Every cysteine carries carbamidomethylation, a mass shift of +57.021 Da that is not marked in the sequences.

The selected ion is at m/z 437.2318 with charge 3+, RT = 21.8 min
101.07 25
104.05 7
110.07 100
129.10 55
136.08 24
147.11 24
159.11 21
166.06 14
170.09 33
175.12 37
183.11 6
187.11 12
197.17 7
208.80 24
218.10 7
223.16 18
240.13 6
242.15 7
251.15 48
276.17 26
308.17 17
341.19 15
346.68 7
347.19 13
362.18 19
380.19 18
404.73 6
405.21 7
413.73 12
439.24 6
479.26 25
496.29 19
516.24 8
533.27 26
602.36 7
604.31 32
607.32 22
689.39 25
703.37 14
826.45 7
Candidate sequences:
#1 HIEVQVAQETR, probability 99%
Modifications: none
Elemental formula: C55H92N18O19
Theoretical neutral mass: 1308.6786 Da
Precursor mass error: -3.8 ppm
Intensity explained: 54%
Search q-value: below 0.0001
Source protein: Sperm associated antigen 9 (SPAG9, A0ABI7Y9C1)
Protein positions: 302-312
Species: Felis catus
Neutral mass: 1308.674 Da
Order taken from the database: H1-I2
Fragment assignments:
* 175.12 = y1
* 276.17 = y2
* 405.21 = y3
* 533.27 = y4
* 604.31 = y5
* 703.37 = y6
* 251.15 = b2
* 380.19 = b3
* 479.26 = b4
* 240.13 = b4++
* 607.32 = b5
* 516.24 = y4-NH3
* 362.18 = b3-H2O
* 223.16 = a2
* 101.07 = imm(Q)
* 110.07 = imm(H)

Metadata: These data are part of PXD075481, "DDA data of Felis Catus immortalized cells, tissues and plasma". In terms of species, the sample is from Felis catus. Resource study building a PeptideAtlas of the domestic cat proteome from immortalized feline cell lines, several tissues and serum using DDA proteomics. Tissues come from a single healthy cat, acquired as technical replicate runs; the aim is identification coverage, not comparison between groups. Tissue homogenized in 8 M urea, reduced (TCEP), alkylated (iodoacetamide), trypsin digested, C18 cleaned; nanoLC DDA on Q Exactive HF, mostly 4 h gradients, three replicate runs per tissue. The proteins underwent trypsin digestion. Spectra were recorded on Q Exactive HF using HCD fragmentation.